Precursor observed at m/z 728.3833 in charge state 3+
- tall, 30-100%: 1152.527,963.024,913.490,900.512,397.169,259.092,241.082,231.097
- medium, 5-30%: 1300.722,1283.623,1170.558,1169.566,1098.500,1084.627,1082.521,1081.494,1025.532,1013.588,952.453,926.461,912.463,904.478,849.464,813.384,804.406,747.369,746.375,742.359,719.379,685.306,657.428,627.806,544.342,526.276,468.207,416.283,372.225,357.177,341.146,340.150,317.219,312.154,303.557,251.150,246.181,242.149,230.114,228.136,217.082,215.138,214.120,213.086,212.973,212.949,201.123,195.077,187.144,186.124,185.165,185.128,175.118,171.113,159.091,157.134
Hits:
1) EEVGAFLHSEALGDALQVAVK, 99%
PTMs: none
Precursor error: +0.5 ppm
Matched intensity: 65%
Backbone bonds with an ion: 13 of 20
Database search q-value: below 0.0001
Residues whose order the peaks leave open: G4-A5, F6-L7, S9-E10, G13-A15, V20-K21
Peak identities: 900.512 = y9 | 259.092 = b2 | 231.097 = a2 | 1152.527 = b11-H2O | 241.082 = b2-H2O | 913.490 = y18^2+ | 397.169 = b4-H2O | 963.024 = y19^2+ | 719.379 = y14^2+ | 468.207 = b5-H2O | 340.150 = b3-H2O | 1300.722 = y13 | 544.342 = y5 | 657.428 = y6 | 1081.494 = b10-H2O | 746.375 = b7 | 317.219 = y3 | 185.128 = AL internal | 416.283 = y4 | 242.149 = LQ internal | 157.134 = AL-CO internal | 171.113 = LG internal | 246.181 = y2 | 1084.627 = y11 | 1013.588 = y10 | 1170.558 = b11 | 357.177 = EVGA internal | 849.464 = y16^2+ | 1283.623 = b12 | 904.478 = y18-H2O^2+ | 952.453 = b9-H2O | 251.150 = LH internal | 217.082 = SE internal | 228.136 = QV internal

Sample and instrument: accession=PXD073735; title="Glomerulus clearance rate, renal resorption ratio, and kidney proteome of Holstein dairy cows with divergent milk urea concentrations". Source species: Bos taurus. Recorded for this sample: strain: German Holstein; material: kidney cortex and medulla; medium: total mixed ration, 15% crude protein. Proteins were cut into peptides with trypsin. The instrument in this experiment was Q Exactive HF.